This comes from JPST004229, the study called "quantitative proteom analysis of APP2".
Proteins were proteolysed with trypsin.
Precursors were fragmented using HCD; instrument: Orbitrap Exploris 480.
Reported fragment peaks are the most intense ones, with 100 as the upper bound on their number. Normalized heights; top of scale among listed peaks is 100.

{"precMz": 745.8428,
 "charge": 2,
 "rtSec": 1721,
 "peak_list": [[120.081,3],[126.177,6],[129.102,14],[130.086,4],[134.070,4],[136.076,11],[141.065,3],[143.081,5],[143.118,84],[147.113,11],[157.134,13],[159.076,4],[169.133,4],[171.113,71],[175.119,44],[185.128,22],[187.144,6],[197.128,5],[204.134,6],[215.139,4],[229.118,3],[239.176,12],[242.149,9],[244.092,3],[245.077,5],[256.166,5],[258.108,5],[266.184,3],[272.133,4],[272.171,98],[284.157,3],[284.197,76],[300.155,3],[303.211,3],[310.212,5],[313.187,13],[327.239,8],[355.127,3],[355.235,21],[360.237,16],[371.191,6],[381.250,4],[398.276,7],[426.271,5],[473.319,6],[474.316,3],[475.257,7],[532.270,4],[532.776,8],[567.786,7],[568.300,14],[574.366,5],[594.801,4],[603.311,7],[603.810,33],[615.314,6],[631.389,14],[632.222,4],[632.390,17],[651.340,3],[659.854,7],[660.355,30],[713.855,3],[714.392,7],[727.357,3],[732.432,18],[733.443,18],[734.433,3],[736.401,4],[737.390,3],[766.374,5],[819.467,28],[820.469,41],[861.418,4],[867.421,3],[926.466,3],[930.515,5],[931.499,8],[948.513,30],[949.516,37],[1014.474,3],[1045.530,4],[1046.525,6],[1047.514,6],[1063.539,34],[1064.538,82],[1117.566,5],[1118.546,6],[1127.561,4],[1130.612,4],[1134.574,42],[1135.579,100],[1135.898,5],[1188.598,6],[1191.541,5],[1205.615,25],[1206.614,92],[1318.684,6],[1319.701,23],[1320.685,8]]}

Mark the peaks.
m/z 175.12: y1
m/z 272.17: y2
m/z 615.31: y5
m/z 714.39: y6
m/z 861.42: y7
m/z 1191.54: y10
m/z 171.11: b2
m/z 300.16: b3
m/z 926.47: y8-CH4SO
m/z 143.12: a2

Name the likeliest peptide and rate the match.
AVESNEM[Oxidation]VDIDPR (0.99)

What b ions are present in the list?
b2 and b3.

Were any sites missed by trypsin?
Zero.